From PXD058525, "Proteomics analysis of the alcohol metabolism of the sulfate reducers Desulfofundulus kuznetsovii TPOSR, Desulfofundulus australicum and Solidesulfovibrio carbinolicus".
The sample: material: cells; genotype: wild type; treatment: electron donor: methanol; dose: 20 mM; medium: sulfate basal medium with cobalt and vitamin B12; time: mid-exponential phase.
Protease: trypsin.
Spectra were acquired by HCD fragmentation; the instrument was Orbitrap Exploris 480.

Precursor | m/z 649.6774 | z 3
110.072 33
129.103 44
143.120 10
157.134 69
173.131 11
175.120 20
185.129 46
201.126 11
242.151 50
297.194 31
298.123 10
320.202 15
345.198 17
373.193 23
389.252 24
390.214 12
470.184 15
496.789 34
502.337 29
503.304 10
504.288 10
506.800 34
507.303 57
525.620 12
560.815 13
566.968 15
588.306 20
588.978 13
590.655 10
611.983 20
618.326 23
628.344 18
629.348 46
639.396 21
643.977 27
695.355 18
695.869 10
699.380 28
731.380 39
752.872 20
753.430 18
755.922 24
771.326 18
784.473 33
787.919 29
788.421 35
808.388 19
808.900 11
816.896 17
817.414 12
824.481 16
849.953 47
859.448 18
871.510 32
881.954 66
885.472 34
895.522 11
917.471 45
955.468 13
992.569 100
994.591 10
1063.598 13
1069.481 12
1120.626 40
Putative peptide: LAGMIGM[Oxidation]HGAPAANHLLTR (0.99)
Monoisotopic mass: 1945.9979 Da | Precursor error: +6.4 ppm | Backbone bonds with an ion: 15 of 18 | Residues the ladder does not order: G6-M7, A13-N14, L17-T18
Explained peaks: 110.072: imm H; 157.134: a2; 175.120: y1; 185.129: b2; 242.151: b3; 320.202: y5++; 345.198: a4; 373.193: b4; 389.252: y3; 496.789: y9++; 502.337: y4; 560.815: y11++; 588.306: y17+++; 611.983: y18+++; 628.344: prec-CH4SO+++; 629.348: y12++; 639.396: y5; 699.380: y14-CH4SO++; 731.380: y14++; 755.922: y15-CH4SO++; 787.919: y15++; 788.421: y15++ 13C; 824.481: y7; 849.953: y17-CH4SO++; 881.954: y17++; 885.472: y18-CH4SO++; 895.522: y8; 917.471: y18++; 992.569: y9; 1063.598: y10; 1120.626: y11